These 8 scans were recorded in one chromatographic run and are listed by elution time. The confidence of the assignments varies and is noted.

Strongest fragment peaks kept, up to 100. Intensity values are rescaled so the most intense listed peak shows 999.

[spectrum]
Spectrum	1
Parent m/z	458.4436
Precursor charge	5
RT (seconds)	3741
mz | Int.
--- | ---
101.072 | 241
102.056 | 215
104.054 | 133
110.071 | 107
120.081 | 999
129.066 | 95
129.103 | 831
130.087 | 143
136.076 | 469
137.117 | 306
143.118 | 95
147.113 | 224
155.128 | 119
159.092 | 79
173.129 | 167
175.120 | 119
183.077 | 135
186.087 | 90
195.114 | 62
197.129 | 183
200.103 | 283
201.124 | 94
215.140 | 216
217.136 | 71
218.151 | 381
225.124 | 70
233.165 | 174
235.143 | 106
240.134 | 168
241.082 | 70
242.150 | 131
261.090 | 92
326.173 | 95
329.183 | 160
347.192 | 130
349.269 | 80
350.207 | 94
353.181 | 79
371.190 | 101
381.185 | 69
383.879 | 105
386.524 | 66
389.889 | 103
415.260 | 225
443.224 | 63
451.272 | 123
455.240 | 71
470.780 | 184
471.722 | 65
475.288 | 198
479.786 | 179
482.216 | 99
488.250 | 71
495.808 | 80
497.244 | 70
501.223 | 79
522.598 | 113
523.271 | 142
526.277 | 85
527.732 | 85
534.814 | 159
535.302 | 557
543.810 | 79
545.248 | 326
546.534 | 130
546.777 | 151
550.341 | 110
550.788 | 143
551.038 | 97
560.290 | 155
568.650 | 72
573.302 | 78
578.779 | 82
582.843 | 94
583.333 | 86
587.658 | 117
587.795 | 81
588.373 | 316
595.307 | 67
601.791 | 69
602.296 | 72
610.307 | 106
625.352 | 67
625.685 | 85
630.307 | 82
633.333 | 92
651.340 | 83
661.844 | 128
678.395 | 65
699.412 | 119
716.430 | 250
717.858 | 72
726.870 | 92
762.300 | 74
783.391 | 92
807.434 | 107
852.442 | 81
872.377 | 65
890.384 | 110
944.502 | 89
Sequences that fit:
1) AQKDEEKMEIQEIQLKEAK [near certain]
Fragment assignments: imm Q = 101.07 | imm E = 102.06 | imm M = 104.05 | y1-H2O = 129.10 | y1-NH3 = 130.09 | y1 = 147.11 | b2-NH3 = 183.08 | b2 = 200.10 | y2-NH3 = 201.12 | y2 = 218.15 | y3-H2O = 329.18 | y3 = 347.19 | y6-NH3^2+ = 350.21 | internal EIQ-H2O = 353.18 | internal EIQ = 371.19 | y7^2+ = 415.26 | b4 = 443.22 | y8-H2O^2+ = 470.78 | b8-H2O^2+ = 471.72 | y4 = 475.29 | y8^2+ = 479.79 | y9-NH3^2+ = 535.30 | y9^2+ = 543.81 | b9^2+ = 545.25 | y5 = 588.37 | b10^2+ = 601.79 | b10^2+ iso1 = 602.30 | y6-NH3 = 699.41 | y6 = 716.43

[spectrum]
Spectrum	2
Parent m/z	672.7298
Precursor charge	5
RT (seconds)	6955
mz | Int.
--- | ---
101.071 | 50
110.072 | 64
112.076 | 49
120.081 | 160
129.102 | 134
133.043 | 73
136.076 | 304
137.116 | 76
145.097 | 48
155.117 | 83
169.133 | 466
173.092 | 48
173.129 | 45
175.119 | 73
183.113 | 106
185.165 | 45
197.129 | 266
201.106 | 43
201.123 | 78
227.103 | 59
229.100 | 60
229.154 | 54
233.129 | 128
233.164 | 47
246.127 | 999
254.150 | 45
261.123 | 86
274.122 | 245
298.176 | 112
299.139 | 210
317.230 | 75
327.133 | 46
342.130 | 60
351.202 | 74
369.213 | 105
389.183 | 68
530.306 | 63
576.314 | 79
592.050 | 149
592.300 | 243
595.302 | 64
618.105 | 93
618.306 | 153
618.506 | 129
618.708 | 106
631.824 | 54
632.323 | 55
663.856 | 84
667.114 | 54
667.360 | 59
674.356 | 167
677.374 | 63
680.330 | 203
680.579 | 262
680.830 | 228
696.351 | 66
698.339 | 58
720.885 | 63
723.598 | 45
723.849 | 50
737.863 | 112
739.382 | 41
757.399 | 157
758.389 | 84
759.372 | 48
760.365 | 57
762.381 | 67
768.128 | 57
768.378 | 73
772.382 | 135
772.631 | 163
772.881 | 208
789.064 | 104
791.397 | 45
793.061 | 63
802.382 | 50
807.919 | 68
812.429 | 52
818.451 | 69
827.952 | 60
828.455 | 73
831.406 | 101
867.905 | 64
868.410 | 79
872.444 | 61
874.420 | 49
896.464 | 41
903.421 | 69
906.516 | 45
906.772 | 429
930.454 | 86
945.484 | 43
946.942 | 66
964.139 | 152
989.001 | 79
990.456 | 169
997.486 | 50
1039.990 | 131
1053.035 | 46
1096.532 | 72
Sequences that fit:
1) C(+57.02)LPVTAPEN(+0.98)GKIVSSAMEPDREYHFGQAVR [very likely]
Fragment assignments: imm Q = 101.07 | imm H = 110.07 | imm F = 120.08 | a1 = 133.04 | imm Y = 136.08 | y1 = 175.12 | a2 = 246.13 | b2 = 274.12 | internal PVT = 298.18 | internal PEN(+0.98) = 342.13 | internal PVTA = 369.21 | y5 = 530.31 | y28^5+ = 618.11 | y28^5+ iso1 = 618.31 | y28^5+ iso2 = 618.51 | y28^5+ iso3 = 618.71 | y10^2+ = 631.82 | b12-H2O^2+ = 632.32 | y6 = 677.37 | y11-H2O^2+ = 680.33 | y11-NH3^2+ = 680.83 | y12^2+ = 737.86 | b7 = 739.38 | y21^3+ = 793.06 | y13^2+ = 802.38 | y22^3+ = 831.41 | y14^2+ = 867.91 | y14^2+ iso1 = 868.41 | y23^3+ = 874.42 | y15^2+ = 903.42 | y24^3+ = 906.77 | y25^3+ = 930.45 | y16^2+ = 946.94 | y26^3+ = 964.14 | y17^2+ = 990.46 | y18^2+ = 1039.99 | y19^2+ = 1096.53

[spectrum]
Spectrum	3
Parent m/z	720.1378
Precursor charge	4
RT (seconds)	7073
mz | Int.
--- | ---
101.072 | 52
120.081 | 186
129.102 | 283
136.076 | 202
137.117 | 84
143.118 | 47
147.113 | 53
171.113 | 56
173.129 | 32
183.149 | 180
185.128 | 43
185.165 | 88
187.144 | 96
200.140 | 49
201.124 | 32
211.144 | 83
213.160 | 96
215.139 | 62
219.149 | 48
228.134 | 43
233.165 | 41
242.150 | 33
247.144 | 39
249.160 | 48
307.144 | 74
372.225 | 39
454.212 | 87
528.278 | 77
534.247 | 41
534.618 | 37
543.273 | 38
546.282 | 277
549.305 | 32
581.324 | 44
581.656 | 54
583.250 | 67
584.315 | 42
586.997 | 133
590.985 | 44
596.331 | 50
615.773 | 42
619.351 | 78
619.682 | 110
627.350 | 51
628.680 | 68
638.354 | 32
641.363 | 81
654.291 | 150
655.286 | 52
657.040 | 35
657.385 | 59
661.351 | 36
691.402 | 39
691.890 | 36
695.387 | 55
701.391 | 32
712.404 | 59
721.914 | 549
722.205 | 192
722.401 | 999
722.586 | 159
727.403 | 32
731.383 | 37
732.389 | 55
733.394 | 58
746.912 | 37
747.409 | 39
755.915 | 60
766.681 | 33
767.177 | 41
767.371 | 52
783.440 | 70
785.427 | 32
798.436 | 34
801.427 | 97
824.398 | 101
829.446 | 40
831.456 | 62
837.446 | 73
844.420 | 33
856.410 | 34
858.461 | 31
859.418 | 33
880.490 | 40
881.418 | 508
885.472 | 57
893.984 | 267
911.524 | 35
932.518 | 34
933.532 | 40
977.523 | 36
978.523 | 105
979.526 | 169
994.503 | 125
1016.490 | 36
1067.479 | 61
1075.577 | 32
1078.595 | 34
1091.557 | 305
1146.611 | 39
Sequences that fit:
1) KAEAQIAAKNLDKEYLPIGGLAEFC(+57.02)K [near certain]
Fragment assignments: imm Q = 101.07 | imm F = 120.08 | y1-H2O = 129.10 | imm Y = 136.08 | y1 = 147.11 | b2 = 200.14 | internal IGG = 228.13 | internal GLA = 242.15 | y2 = 307.14 | y3 = 454.21 | b5 = 528.28 | y10^2+ = 546.28 | y4 = 583.25 | b16^3+ = 596.33 | b12^2+ = 627.35 | b17^3+ = 628.68 | b6 = 641.36 | y5 = 654.29 | b7 = 712.40 | b14-H2O^2+ = 746.91 | b14-NH3^2+ = 747.41 | b14^2+ = 755.92 | y6 = 767.37 | b8 = 783.44 | y7 = 824.40 | b15^2+ = 837.45 | y8 = 881.42 | b16-NH3^2+ = 885.47 | b16^2+ = 893.98 | b9 = 911.52 | y9 = 994.50 | y10 = 1091.56

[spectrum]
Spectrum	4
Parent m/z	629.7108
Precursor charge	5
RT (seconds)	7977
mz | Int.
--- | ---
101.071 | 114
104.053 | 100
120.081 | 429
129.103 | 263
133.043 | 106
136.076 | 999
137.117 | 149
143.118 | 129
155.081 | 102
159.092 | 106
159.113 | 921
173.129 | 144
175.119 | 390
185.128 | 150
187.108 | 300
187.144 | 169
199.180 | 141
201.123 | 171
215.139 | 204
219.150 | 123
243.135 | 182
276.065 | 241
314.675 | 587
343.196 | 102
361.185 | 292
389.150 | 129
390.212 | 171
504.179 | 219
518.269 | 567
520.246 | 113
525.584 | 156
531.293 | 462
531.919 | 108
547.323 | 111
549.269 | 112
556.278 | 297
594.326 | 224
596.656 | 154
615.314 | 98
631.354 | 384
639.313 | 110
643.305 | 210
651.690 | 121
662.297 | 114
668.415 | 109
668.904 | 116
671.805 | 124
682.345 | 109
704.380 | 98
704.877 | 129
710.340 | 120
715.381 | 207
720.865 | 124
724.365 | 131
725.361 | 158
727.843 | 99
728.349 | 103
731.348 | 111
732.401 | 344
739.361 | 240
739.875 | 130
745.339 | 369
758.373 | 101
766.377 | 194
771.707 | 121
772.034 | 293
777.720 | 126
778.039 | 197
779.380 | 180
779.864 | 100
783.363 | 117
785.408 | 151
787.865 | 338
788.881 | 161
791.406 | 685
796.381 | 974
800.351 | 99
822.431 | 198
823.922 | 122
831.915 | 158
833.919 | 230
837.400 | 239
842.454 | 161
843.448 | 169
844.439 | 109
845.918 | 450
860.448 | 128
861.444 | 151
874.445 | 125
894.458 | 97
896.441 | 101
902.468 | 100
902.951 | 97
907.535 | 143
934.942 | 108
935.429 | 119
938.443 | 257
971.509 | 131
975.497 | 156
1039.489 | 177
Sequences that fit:
1) C(+57.02)DIDIRKDLYANNVLSGGTTM(+15.99)YPGIADR [near certain]
Fragment assignments: imm M = 104.05 | a1 = 133.04 | imm Y = 136.08 | y1 = 175.12 | b2 = 276.07 | y6^2+ = 314.68 | y3 = 361.19 | b3 = 389.15 | b4 = 504.18 | y9^2+ = 520.25 | y5 = 531.29 | b9-H2O^2+ = 556.28 | y13-H2O^2+ = 662.30 | b11^2+ = 682.35 | y14^2+ = 727.84 | y14^2+ iso1 = 728.35 | b12^2+ = 739.36 | b13-NH3^2+ = 787.87 | y7 = 791.41 | b13^2+ = 796.38 | b14-NH3^2+ = 837.40 | b14^2+ = 845.92 | y8-CH4SO = 874.45 | b15^2+ = 902.47 | y8 = 938.44 | y9-CH4SO = 975.50 | y9 = 1039.49

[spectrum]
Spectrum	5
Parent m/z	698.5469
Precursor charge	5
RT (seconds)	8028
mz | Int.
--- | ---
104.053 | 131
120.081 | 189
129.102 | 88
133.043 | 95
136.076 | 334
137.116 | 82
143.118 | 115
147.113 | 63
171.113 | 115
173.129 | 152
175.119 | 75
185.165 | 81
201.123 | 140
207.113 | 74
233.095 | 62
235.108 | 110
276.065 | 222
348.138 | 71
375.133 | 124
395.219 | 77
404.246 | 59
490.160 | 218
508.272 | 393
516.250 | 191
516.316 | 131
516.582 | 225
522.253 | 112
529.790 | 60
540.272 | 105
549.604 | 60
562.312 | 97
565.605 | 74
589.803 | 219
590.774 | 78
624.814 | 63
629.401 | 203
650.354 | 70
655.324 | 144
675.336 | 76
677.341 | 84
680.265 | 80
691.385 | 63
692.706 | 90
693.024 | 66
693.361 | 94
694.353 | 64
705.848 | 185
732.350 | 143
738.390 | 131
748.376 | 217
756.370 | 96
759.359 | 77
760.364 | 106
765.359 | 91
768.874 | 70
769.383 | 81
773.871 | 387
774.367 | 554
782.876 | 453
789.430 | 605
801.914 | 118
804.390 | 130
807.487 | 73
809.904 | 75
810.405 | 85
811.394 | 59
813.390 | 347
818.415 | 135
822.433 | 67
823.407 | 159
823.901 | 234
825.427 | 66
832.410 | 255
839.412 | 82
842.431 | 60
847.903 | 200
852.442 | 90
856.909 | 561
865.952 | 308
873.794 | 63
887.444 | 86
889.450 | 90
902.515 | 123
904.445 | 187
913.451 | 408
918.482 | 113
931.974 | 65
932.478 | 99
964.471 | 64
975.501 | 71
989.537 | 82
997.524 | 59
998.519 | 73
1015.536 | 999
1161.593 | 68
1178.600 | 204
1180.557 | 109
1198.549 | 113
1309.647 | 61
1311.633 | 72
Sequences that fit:
1) C(+57.02)DVDIRKDLYANTVLSGGTTMYPGIADRMQK [near certain]
Fragment assignments: imm M = 104.05 | y1-H2O = 129.10 | a1 = 133.04 | imm Y = 136.08 | internal GI-CO = 143.12 | y1 = 147.11 | internal GI = 171.11 | internal TV-CO = 173.13 | internal TV = 201.12 | internal YA-CO = 207.11 | internal TM = 233.10 | internal YA = 235.11 | b2 = 276.07 | b3 = 375.13 | b4 = 490.16 | y9^2+ = 508.27 | b13^3+ = 522.25 | y4 = 562.31 | y10^2+ = 589.80 | y11^2+ = 655.32 | b11^2+ = 675.34 | y5 = 677.34 | y12^2+ = 705.85 | b12^2+ = 732.35 | y6 = 748.38 | y13^2+ = 756.37 | b13-H2O^2+ = 773.87 | b13-NH3^2+ = 774.37 | b13^2+ = 782.88 | y15-H2O^2+ = 804.39 | y15^2+ = 813.39 | b14-H2O^2+ = 823.41 | b14-NH3^2+ = 823.90 | b14^2+ = 832.41 | y16-H2O^2+ = 847.90 | y16^2+ = 856.91 | b7 = 887.44 | y17-H2O^2+ = 904.45 | y17^2+ = 913.45 | y8 = 918.48 | y9-H2O = 997.52 | y9-H2O iso1 = 998.52 | y9 = 1015.54 | y10 = 1178.60 | y11 = 1309.65

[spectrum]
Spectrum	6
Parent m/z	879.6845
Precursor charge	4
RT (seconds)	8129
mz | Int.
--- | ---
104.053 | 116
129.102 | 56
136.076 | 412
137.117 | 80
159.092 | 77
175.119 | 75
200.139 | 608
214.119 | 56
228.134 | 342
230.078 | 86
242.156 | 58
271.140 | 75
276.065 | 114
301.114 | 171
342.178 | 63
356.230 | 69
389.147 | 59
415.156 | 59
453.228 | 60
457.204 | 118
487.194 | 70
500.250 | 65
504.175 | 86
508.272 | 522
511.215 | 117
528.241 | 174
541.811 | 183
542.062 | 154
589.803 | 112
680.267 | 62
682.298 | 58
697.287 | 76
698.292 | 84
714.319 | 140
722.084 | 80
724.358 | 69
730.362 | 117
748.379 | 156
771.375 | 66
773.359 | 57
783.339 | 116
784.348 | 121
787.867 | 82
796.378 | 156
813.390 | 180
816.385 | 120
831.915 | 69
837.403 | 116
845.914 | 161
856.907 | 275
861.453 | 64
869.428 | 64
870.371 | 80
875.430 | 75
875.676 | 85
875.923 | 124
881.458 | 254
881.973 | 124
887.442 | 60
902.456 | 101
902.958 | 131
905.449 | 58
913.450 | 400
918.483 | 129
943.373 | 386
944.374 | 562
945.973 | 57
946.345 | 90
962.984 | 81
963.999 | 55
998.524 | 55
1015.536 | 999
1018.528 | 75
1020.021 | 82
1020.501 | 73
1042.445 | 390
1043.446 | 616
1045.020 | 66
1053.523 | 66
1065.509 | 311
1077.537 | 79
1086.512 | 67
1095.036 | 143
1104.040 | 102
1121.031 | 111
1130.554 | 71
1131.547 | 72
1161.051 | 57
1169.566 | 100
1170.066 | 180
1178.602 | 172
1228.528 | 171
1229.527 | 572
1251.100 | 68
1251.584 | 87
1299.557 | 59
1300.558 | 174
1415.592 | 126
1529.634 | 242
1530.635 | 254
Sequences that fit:
1) C(+57.02)DIDIRKDLYANNVLSGGTTMYPGIADRMQK [near certain]
Fragment assignments: imm M = 104.05 | y1-H2O = 129.10 | imm Y = 136.08 | b2 = 276.07 | b3 = 389.15 | b4 = 504.18 | y9^2+ = 508.27 | y10^2+ = 589.80 | y6-H2O = 730.36 | y6 = 748.38 | b6 = 773.36 | b13-NH3^2+ = 787.87 | b13^2+ = 796.38 | y15^2+ = 813.39 | b14-NH3^2+ = 837.40 | b14^2+ = 845.91 | y16^2+ = 856.91 | y7 = 861.45 | p-NH3^4+ = 875.43 | p-NH3^4+ iso1 = 875.68 | p-NH3^4+ iso2 = 875.92 | b15^2+ = 902.46 | b15^2+ iso1 = 902.96 | y17^2+ = 913.45 | y8 = 918.48 | b16^2+ = 945.97 | y18^2+ = 962.98 | y9 = 1015.54 | b19^2+ = 1053.52 | b20-H2O^2+ = 1095.04 | b20^2+ = 1104.04 | b21-NH3^2+ = 1161.05 | b21^2+ = 1169.57 | b21^2+ iso1 = 1170.07 | y10 = 1178.60 | b22^2+ = 1251.10

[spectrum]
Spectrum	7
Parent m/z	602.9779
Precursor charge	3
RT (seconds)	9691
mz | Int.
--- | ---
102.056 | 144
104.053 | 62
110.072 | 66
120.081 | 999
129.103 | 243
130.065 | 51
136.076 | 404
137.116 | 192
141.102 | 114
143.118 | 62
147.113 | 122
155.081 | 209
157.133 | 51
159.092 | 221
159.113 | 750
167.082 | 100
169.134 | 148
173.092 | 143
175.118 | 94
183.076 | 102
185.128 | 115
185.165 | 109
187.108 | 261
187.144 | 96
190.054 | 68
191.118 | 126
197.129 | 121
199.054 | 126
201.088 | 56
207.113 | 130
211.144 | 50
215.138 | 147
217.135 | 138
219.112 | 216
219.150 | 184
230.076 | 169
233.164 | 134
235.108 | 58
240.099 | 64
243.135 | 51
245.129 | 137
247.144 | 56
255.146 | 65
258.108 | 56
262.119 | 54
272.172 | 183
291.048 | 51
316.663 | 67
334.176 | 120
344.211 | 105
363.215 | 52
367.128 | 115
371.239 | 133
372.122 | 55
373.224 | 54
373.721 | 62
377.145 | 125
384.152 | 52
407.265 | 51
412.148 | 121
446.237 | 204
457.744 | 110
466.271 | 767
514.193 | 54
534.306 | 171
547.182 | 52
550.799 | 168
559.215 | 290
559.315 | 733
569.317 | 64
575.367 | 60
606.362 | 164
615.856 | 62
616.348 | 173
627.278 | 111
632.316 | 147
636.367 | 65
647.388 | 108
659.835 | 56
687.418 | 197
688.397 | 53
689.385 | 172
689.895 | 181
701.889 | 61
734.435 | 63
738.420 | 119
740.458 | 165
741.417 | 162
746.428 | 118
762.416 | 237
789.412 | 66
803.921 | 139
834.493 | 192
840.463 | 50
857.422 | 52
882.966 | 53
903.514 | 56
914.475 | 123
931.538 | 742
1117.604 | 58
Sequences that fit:
1) EANN(+0.98)FLWPFKLSSPR [toss-up]
2) EAN(+0.98)NFLWPFKLSSPR [long shot]
Fragment assignments for the first candidate: a1 = 102.06 | imm F = 120.08 | imm W = 159.09 | a2 = 173.09 | y1 = 175.12 | b2-H2O = 183.08 | b2 = 201.09 | y2-NH3 = 255.15 | y2 = 272.17 | y6^2+ = 344.21 | internal PFK = 373.22 | internal NN(+0.98)F = 377.15 | b4-H2O = 412.15 | y4 = 446.24 | y8^2+ = 466.27 | y9-NH3^2+ = 550.80 | b5-H2O = 559.22 | y5 = 559.32 | y10^2+ = 615.86 | y6 = 687.42 | y11^2+ = 689.39 | y13^2+ = 803.92 | y7 = 834.49 | y8 = 931.54 | y9 = 1117.60

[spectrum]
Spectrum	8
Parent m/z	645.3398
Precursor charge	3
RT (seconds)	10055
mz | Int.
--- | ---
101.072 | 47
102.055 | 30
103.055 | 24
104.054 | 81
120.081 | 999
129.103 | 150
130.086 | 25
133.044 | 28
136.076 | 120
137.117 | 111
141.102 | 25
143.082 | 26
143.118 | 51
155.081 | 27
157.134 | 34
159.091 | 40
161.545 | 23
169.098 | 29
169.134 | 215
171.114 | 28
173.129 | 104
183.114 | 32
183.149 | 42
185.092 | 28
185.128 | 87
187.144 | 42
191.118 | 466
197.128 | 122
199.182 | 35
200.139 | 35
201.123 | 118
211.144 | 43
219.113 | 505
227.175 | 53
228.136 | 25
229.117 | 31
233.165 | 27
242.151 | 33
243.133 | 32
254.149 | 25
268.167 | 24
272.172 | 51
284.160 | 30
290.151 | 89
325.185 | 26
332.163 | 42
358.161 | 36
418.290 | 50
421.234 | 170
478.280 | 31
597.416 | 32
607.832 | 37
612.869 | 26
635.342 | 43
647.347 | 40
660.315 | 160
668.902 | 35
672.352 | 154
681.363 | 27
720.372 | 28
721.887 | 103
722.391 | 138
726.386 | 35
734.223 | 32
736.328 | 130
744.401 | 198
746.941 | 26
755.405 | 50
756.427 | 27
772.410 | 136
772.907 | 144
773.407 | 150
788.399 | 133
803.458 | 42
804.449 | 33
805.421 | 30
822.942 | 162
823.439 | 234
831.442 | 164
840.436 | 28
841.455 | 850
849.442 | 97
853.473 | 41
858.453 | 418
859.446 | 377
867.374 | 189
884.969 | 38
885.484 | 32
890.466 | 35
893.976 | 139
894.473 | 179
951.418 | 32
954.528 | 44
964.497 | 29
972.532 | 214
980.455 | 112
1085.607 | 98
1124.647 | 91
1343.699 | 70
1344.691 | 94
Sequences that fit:
1) FAATTVEEILAKMEQPR [near certain]
Fragment assignments: imm Q = 101.07 | imm E = 102.06 | imm M = 104.05 | imm F = 120.08 | internal AA = 143.08 | internal LA-CO = 157.13 | internal TV-CO = 173.13 | internal TV-H2O = 183.11 | internal LA = 185.13 | a2 = 191.12 | internal IL-CO = 199.18 | internal AK = 200.14 | internal TV = 201.12 | b2 = 219.11 | internal IL = 227.18 | internal VE = 229.12 | internal EI = 243.13 | y2 = 272.17 | b3 = 290.15 | internal VEE = 358.16 | y10^2+ = 607.83 | y5 = 660.32 | y11^2+ = 672.35 | y12^2+ = 721.89 | y12^2+ iso1 = 722.39 | y13^2+ = 772.41 | y13^2+ iso1 = 772.91 | y13^2+ iso2 = 773.41 | y6 = 788.40 | y14^2+ = 822.94 | y14^2+ iso1 = 823.44 | y15-H2O^2+ = 849.44 | y15^2+ = 858.45 | y7 = 859.45 | y16-H2O^2+ = 884.97 | y16^2+ = 893.98 | y16^2+ iso1 = 894.47 | y8-H2O = 954.53 | y8 = 972.53 | y9 = 1085.61 | y11 = 1343.70 | y11 iso1 = 1344.69

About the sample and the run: The sample was sourced from Homo sapiens. Proteome characterization of organ-confined prostate tumors and adjacent non-malignant prostate tissue from formalin-fixed paraffin-embedded radical prostatectomy specimens. This part holds six samples, each fractionated into six strong anion exchange fractions and quantified against a super-SILAC spike-in standard. Sample details: material: prostate tissue, FFPE radical prostatectomy; extract: whole cell protein extract, FASP digest; method: super-SILAC spike-in, SAX fractionation, Q Exactive. Peptides were generated by digestion with trypsin. Fragment ions were generated by HCD.